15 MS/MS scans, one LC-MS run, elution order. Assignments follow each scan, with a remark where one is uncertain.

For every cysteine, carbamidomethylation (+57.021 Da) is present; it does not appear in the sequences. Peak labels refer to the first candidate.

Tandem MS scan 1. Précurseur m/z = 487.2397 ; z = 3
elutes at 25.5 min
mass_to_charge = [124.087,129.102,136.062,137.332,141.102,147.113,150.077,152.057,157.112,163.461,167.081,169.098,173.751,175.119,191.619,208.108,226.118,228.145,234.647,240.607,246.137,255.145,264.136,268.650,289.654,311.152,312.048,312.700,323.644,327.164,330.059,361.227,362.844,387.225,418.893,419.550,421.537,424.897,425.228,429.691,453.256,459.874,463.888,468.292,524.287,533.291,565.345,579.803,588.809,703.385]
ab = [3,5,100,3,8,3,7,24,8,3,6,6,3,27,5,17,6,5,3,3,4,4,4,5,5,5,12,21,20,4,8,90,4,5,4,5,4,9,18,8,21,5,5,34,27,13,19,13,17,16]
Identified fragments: none made
Likeliest peptide: unidentified

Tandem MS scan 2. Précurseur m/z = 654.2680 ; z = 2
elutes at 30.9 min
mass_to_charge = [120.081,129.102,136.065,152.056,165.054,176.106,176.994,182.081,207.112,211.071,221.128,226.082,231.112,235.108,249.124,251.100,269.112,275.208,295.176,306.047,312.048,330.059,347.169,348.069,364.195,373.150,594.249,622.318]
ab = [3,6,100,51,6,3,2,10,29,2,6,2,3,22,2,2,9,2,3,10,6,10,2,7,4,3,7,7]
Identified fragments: {"y1": 182.081, "a2": 207.112, "b2": 235.108, "y2-H2O": 251.100, "y2": 269.112, "y5": 594.249}
Likeliest peptide: YASS(+79.97)PKPNNSY
Reliability: 0.65
Also possible: YAS(+79.97)SPKPNNSY - 0.10
These differ only in where the modification sits.

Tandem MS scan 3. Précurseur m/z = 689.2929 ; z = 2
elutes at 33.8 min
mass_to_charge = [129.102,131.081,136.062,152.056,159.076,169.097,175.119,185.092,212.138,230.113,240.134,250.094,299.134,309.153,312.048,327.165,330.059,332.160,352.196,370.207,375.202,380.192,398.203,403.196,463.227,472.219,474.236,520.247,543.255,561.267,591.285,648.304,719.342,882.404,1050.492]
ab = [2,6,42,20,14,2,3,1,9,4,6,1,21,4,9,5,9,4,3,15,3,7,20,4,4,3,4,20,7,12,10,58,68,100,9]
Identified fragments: {"a2": 131.081, "b2": 159.076, "y1": 175.119, "b3": 230.113, "b4-H3PO4": 299.134, "b5-H3PO4": 398.203, "y5": 463.227, "y6": 520.247, "b6-H3PO4": 561.267, "y7": 591.285, "y8": 648.304, "y9": 719.342, "y10": 882.404, "y12-H3PO4": 1050.492}
Likeliest peptide: SAAS(+79.97)VYAGAGGSGSR
Reliability: 0.99
Also possible: none in contention
Mods: phosphorylation on S4; Theoretical neutral mass: 1376.5722 Da; Precursor error: -0.7 ppm; Protein: Keratin, type I cytoskeletal 18 (KRT18, P05783); Termini: one end was not made by the enzyme; Order not fixed by the main ion series: S1-A2, S4-V5, G11-S14

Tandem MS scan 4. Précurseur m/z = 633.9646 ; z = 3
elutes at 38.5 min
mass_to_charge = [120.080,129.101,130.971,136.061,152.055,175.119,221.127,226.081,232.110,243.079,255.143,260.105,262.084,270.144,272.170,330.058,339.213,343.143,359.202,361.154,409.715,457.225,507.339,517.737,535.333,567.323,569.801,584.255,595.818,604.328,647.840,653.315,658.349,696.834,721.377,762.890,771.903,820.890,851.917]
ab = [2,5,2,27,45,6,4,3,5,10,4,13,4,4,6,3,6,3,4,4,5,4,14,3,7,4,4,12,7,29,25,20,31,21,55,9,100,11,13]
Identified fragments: {"immonium F": 120.080, "y1": 175.119, "a2": 232.110, "y2-NH3": 255.143, "b2": 260.105, "internal CT": 262.084, "y2": 272.170, "b3-H2O": 343.143, "y3": 359.202, "b3": 361.154, "y11-H3PO4(2+)": 604.328, "y12-H3PO4(2+)": 647.840, "y11(2+)": 653.315, "y6": 658.349, "y12(2+)": 696.834, "y13-H3PO4(2+)": 721.377, "y14-H3PO4(2+)": 771.903, "y14(2+)": 820.890, "y15-H3PO4(2+)": 851.917}
Likeliest peptide: VCTFSPQRVS(+79.97)PTTSPR
Reliability: 0.99
Also possible: none in contention
Mods: phosphorylation on S10; Theoretical neutral mass: 1898.8710 Da; Precursor error: +0.5 ppm; Protein: GAS2-like protein 1 (GAS2L1, Q99501); Order not fixed by the main ion series: V1-C2, P6-S10, P11-T13

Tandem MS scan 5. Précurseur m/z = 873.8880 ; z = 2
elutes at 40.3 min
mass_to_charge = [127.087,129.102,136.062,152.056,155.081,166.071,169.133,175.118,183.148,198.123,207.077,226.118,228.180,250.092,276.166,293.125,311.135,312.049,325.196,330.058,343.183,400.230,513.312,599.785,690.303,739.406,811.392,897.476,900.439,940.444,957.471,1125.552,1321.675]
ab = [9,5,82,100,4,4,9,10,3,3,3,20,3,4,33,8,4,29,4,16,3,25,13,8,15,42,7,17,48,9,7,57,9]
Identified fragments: {"a2": 127.087, "b2": 155.081, "y1": 175.118, "b4-H3PO4": 311.135, "y3": 400.230, "y4": 513.312, "y6": 739.406, "y8": 897.476}
Likeliest peptide: GPSS(+79.97)PTNESAPELPQR
Reliability: 0.65
Also possible: GPS(+79.97)SPTNESAPELPQR - 0.15; GPSSPT(+79.97)NESAPELPQR - 0.05
These differ only in where the modification sits.
Protein: WAS/WASL-interacting protein family member 2 (WIPF2, Q8TF74)

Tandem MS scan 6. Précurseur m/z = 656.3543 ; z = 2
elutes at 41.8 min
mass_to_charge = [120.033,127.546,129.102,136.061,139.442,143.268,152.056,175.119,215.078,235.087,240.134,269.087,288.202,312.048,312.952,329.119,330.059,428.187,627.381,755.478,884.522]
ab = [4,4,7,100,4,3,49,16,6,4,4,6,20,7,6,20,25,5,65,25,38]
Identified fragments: {"y1": 175.119, "b2": 215.078, "y2": 288.202, "b3": 329.119, "b4": 428.187, "y5": 627.381, "y6": 755.478, "y7": 884.522}
Likeliest peptide: (+43.01)-GNNVEKPLELR
Reliability: 0.85
Also possible: none in contention
Mods: carbamylation on the N-terminus; Theoretical neutral mass: 1310.6943 Da; Precursor error: -0.2 ppm; Protein: Desmoglein-2 (DSG2, Q14126); Order not fixed by the main ion series: G1-N2, P7-E9

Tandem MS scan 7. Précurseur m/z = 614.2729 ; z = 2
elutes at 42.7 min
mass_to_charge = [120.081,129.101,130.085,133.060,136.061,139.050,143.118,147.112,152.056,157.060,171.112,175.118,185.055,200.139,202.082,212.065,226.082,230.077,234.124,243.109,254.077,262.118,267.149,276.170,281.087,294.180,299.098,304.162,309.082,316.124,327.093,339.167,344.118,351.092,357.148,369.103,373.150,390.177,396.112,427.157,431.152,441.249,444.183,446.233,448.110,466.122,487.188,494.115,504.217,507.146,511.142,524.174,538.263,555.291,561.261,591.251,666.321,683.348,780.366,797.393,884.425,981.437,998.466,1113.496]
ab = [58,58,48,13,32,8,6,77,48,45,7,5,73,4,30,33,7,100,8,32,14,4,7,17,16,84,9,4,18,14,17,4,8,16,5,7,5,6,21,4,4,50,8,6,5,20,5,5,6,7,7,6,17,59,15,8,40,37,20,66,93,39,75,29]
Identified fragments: {"immonium F": 120.081, "y1-H2O": 129.101, "y1-NH3": 130.085, "y1": 147.112, "a2": 202.082, "b2-H2O": 212.065, "b2": 230.077, "internal NF-CO": 234.124, "internal NQ": 243.109, "internal NF": 262.118, "y2-H2O": 276.170, "y2": 294.180, "a3": 316.124, "b3-NH3": 327.093, "b3": 344.118, "internal NQN": 357.148, "internal QNF": 390.177, "b4": 431.152, "y3": 441.249, "internal NSNQ": 444.183, "internal NQNF": 504.217, "y4-NH3": 538.263, "y4": 555.291, "y5-NH3": 666.321, "y5": 683.348, "y6-NH3": 780.366, "y6": 797.393, "y7": 884.425, "y8-NH3": 981.437, "y8": 998.466, "y9": 1113.496}
Likeliest peptide: NN(+0.98)NSNQNFFK
Reliability: 0.55
Also possible: N(+0.98)NNSNQNFFK - 0.45
These differ only in where the modification sits.
Protein: General vesicular transport factor p115 (USO1, O60763)

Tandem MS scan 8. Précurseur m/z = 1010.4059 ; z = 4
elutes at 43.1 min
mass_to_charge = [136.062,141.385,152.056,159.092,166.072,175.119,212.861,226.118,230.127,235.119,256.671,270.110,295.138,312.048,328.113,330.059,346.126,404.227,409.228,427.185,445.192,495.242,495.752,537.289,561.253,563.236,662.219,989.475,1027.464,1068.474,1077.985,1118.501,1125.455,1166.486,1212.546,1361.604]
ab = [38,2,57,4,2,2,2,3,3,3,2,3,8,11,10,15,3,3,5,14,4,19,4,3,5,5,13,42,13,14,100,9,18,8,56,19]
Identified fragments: {"immonium W": 159.092, "y1": 175.119, "internal QP": 226.118, "a2": 230.127, "internal PH": 235.119, "internal PGD": 270.110, "y3": 409.228, "y8(2+)": 495.242, "y4": 537.289, "b5-H3PO4": 561.253, "b10-H3PO4(2+)": 563.236, "internal PQS(+79.97)PGD": 662.219, "y8": 989.475, "y19(2+)": 1077.985, "b10-H3PO4": 1125.455, "y22(2+)": 1212.546, "y12": 1361.604}
Likeliest peptide: WAPHS(+79.97)PTAS(+79.97)QPQS(+79.97)PGDPTSLEEHGGEEPPEEQPHR
Reliability: 0.50
Also possible: WAPHS(+79.97)PT(+79.97)ASQPQS(+79.97)PGDPTSLEEHGGEEPPEEQPHR - 0.35
These differ only in where the modification sits.
Protein: Isoform 4 of Microtubule cross-linking factor 1 (MTCL1, Q9Y4B5-4)

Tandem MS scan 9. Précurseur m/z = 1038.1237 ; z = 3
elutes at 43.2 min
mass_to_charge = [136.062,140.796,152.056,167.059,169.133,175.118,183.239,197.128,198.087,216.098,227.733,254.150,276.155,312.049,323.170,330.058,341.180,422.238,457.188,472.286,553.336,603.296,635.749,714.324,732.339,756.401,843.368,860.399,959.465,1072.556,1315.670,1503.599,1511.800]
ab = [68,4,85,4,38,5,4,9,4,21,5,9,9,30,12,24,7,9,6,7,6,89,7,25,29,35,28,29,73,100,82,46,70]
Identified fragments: {"internal PV-CO": 169.133, "internal PV": 197.128, "b2-H2O": 198.087, "b2": 216.098, "internal PVG": 254.150, "y2": 276.155, "internal PVGS": 341.180, "internal PVGSVI": 553.336, "y5": 603.296, "b7-H2O": 714.324, "y14(2+)": 756.401, "y7-NH3": 843.368, "y7": 860.399, "y8": 959.465, "y9": 1072.556, "y12": 1315.670, "b14-H3PO4": 1503.599, "y14": 1511.800}
Likeliest peptide: SQSSERGN(+0.98)DQES(+79.97)SQPVGSVIVQEPTEEK
Reliability: 0.50
Also possible: SQSSERGNDQES(+79.97)SQ(+0.98)PVGSVIVQEPTEEK - 0.25; SQSSERGNDQ(+0.98)ES(+79.97)SQPVGSVIVQEPTEEK - 0.10

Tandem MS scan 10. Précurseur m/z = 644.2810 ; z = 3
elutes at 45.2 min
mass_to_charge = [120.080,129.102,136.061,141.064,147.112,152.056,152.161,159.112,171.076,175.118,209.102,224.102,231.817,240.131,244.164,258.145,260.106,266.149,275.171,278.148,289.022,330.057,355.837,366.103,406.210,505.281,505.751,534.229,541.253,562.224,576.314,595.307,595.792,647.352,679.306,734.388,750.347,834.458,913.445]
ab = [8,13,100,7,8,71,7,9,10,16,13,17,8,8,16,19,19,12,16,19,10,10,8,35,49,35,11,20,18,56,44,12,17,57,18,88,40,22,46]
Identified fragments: {"y1-H2O": 129.102, "y1": 147.112, "y2-NH3": 258.145, "internal MQ": 260.106, "y2": 275.171, "b3": 366.103, "y3": 406.210, "y4": 505.281, "a5": 534.229, "b5": 562.224, "y5": 576.314, "y6": 647.352, "y7": 734.388}
Likeliest peptide: PTS(+79.97)PVSTDSNMSAAVMQK
Reliability: 0.80
Also possible: PT(+79.97)SPVSTDSNMSAAVMQK - 0.15
These differ only in where the modification sits.
Protein: Roundabout homolog 1 (ROBO1, Q9Y6N7)

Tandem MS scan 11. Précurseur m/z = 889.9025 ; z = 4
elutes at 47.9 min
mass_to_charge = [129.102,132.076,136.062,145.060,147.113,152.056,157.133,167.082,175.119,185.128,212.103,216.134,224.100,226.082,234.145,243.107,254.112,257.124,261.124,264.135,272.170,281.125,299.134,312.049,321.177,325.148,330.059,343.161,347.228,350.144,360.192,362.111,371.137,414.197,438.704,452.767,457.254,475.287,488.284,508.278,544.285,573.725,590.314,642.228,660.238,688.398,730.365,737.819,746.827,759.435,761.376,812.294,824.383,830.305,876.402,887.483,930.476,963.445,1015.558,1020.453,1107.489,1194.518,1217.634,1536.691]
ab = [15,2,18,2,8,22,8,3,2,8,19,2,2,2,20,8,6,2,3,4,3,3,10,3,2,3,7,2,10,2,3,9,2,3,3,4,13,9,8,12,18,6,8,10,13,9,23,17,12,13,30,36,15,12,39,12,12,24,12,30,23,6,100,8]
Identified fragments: {"y1-H2O": 129.102, "internal SG": 145.060, "y1": 147.113, "internal LA-CO": 157.133, "internal LA": 185.128, "internal PN": 212.103, "y2-H2O": 216.134, "y2": 234.145, "internal QQ": 257.124, "internal PY": 261.124, "internal PSN-H2O": 281.125, "internal PSN": 299.134, "y3": 347.228, "internal PYV": 360.192, "internal PPS(+79.97)": 362.111, "y8(2+)": 438.704, "y4": 475.287, "b4": 488.284, "b9(2+)": 508.278, "y5": 590.314, "internal PPS(+79.97)PSN": 660.238, "b6": 688.398, "y15-H2O(2+)": 737.819, "y15(2+)": 746.827, "b7": 759.435, "y7": 761.376, "y8": 876.402, "y9": 963.445, "b9": 1015.558, "y10": 1020.453, "y11": 1107.489, "y12": 1194.518, "b11": 1217.634}
Likeliest peptide: KPYVSLAQQMAPPS(+79.97)PSNSTPNSSSGSN(+0.98)GNDQLSK
Reliability: 0.90
Also possible: none in contention
Mods: phosphorylation on S14 and deamidation on N27; Theoretical neutral mass: 3555.5825 Da; Precursor error: -0.4 ppm; Protein: RNA-binding motif, single-stranded-interacting protein 2 (RBMS2, Q15434); Order not fixed by the main ion series: K1-V4, S5-L6, M10-A11, P12-T19, P20-S22, G28-N29

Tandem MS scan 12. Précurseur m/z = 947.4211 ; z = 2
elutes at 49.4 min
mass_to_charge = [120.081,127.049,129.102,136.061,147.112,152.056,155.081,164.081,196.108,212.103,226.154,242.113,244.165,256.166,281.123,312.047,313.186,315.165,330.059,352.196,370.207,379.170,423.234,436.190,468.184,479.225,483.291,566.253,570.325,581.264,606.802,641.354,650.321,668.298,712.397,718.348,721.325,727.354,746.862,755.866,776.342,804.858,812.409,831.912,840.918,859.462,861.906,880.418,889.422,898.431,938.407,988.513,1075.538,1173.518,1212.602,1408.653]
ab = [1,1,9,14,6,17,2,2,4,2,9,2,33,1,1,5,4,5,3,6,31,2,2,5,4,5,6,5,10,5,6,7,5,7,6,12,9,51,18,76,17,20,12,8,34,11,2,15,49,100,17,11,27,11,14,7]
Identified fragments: {"immonium F": 120.081, "y1-H2O": 129.102, "y1": 147.112, "internal GP": 155.081, "internal GPG": 212.103, "y2-H2O": 226.154, "internal PGS": 242.113, "y2": 244.165, "y3-H3PO4": 313.186, "y4-H3PO4": 370.207, "internal PGSH": 379.170, "y4": 468.184, "y9(2+)": 479.225, "y5-H3PO4": 483.291, "b7-H2O": 566.253, "y6-H3PO4": 570.325, "y5": 581.264, "y12-H3PO4(2+)": 606.802, "y7-H3PO4": 641.354, "y13-H3PO4(2+)": 650.321, "y6": 668.298, "y8-H3PO4": 712.397, "b8": 721.325, "y15-H3PO4(2+)": 727.354, "y16-H3PO4(2+)": 755.866, "y15(2+)": 776.342, "y16(2+)": 804.858, "y17-H3PO4(2+)": 812.409, "y18-H3PO4(2+)": 840.918, "y9-H3PO4": 859.462, "prec-H3PO4(2+)": 898.431, "prec-H2O(2+)": 938.407, "y10-H3PO4": 988.513, "y11-H3PO4": 1075.538, "y11": 1173.518, "y12-H3PO4": 1212.602, "b15-H2O": 1408.653}
Likeliest peptide: N(+0.98)GIGPGSHSEFAASIGS(+79.97)PK
Reliability: 0.90
Also possible: none in contention
Mods: deamidation on N1 and phosphorylation on S17; Theoretical neutral mass: 1892.8306 Da; Precursor error: -1.5 ppm; Protein: Protein bicaudal C homolog 1 (BICC1, Q9H694); Order not fixed by the main ion series: N1-I3, P5-H8, S9-E10, F11-A13, G16-S17

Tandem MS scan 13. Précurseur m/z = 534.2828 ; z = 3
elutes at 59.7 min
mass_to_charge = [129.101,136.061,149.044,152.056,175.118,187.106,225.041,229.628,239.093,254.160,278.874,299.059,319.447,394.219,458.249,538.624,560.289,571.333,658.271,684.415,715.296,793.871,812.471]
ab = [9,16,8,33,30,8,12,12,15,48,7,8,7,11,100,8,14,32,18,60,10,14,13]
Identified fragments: {"y1": 175.118, "y3(2+)": 229.628, "b2": 254.160, "b4-H3PO4": 394.219, "y3": 458.249, "y4": 571.333, "b6-H2O": 658.271, "y5": 684.415, "y6": 812.471}
Likeliest peptide: RPAS(+79.97)PSLQLLPWR
Reliability: 0.95
Also possible: none in contention
Mods: phosphorylation on S4; Theoretical neutral mass: 1599.8287 Da; Precursor error: -1.3 ppm; Protein: RelA-associated inhibitor (PPP1R13L, Q8WUF5); Termini: one end was not made by the enzyme; Order not fixed by the main ion series: R1-P2, A3-L7, P11-W12

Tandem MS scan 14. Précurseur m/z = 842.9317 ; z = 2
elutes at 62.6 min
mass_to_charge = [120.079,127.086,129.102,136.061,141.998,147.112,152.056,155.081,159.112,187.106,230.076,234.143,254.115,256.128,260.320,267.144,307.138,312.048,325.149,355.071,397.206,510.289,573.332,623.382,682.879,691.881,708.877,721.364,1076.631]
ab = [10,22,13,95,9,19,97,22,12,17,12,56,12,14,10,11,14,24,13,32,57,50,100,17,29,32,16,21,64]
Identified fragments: {"internal GP-CO": 127.086, "y1-H2O": 129.102, "y1": 147.112, "internal GP": 155.081, "a2": 159.112, "b2": 187.106, "y2": 234.143, "internal GPT": 256.128, "y3": 397.206, "y4": 510.289, "y11-H3PO4(2+)": 573.332, "y5": 623.382, "y13(2+)": 721.364, "y10": 1076.631}
Likeliest peptide: SVGPTS(+79.97)PSAVVLLYSK
Reliability: 0.95
Also possible: none in contention
Mods: phosphorylation on S6; Theoretical neutral mass: 1683.8485 Da; Precursor error: +0.2 ppm; Protein: Dihydroxyacetone phosphate acyltransferase (GNPAT, O15228); Termini: one end was not made by the enzyme; Order not fixed by the main ion series: S1-V2, P4-S6, P7-V11

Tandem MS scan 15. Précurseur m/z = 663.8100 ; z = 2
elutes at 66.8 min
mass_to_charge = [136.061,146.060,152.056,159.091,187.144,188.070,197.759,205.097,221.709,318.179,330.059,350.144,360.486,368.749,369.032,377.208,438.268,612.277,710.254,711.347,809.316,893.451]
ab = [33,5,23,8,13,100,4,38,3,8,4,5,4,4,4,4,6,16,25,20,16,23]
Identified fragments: {"immonium W": 159.091, "y1": 205.097, "y2": 318.179, "b5-H3PO4": 612.277, "b5": 710.254, "b6-H3PO4": 711.347, "b6": 809.316}
Likeliest peptide: VYT(+79.97)HEVVTLW
Reliability: 0.90
Also possible: none in contention
Mods: phosphorylation on T3; Theoretical neutral mass: 1325.6057 Da; Precursor error: -0.2 ppm; Protein: Cyclin-dependent kinase 1 (CDK1, P06493); Termini: one end was not made by the enzyme; Order not fixed by the main ion series: V1-E5, V7-T8

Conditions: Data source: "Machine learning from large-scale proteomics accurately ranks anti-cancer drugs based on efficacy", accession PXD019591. Origin (species): Homo sapiens. Sample details: material: cancer cell line. Proteolytic enzyme: trypsin. The mass spectrometer was Q Exactive Plus.